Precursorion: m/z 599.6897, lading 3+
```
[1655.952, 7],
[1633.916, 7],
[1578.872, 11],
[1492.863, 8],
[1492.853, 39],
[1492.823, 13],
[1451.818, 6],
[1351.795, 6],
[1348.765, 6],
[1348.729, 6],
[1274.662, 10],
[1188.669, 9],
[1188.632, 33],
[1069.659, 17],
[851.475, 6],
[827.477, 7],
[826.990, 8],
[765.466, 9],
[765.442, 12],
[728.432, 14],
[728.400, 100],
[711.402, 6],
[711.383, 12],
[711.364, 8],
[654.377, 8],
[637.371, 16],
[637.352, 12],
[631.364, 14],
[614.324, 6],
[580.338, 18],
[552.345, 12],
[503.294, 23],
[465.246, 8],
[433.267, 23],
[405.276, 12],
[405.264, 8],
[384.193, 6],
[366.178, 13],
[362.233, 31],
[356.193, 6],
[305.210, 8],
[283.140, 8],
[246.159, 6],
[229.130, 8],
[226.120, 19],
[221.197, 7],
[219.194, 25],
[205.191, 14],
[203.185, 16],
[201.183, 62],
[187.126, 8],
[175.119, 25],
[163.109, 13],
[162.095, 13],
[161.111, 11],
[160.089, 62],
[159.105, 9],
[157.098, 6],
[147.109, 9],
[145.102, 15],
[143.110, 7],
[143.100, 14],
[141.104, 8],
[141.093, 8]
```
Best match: [iTRAQ8plex]-GAFGK[iTRAQ8plex]PQGTVAR
Certainty: high, 99%
PTMs: an iTRAQ 8-plex tag on the N-terminus and an iTRAQ 8-plex tag on K5
Chemical formula: C66[13C]14H133N23[15N]2O21
Calculated mass: 1796.0518 Da
Mass error: -2.5 ppm
Matched intensity: 36%
Bonds covered: 10 of 11
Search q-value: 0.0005
Observed mass: 1796.047 Da
Fragment assignments:
m/z 728.400: y7
m/z 362.233: b1
m/z 175.119: y1
m/z 503.294: y5
m/z 433.267: b2
m/z 580.338: b3
m/z 1069.659: b5
m/z 631.364: y6
m/z 637.352: b4
m/z 405.276: a2
m/z 711.383: y7-NH3
m/z 552.345: a3
m/z 305.210: intact tag
m/z 283.140: internal PQG
m/z 229.130: y2-NH3
m/z 356.193: y7-NH3²⁺
m/z 246.159: y2
m/z 614.324: y6-NH3
m/z 1351.795: b8

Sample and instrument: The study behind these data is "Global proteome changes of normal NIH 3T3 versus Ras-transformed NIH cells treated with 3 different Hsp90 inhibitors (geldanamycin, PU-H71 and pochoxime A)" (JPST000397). Sample source (organism): Mus musculus. Cell pellets after 24 h inhibitor or DMSO treatment; tryptic digestion, iTRAQ 8-plex labelling, peptide fractionation, LC-MS/MS on TripleTOF 5600, quantification with ProteinPilot. Conditions of this sample: material: cultured fibroblast cells; time: 24 h treatment; medium: DMEM with 10% fetal bovine serum; mixed in run: normal NIH-3T3 and Ras-transformed NIH-3T3 cells treated with vehicle (DMSO), geldanamycin, PU-H71 or pochoxime A. Enzyme: trypsin. Mass spectrometer used: TripleTOF 5600.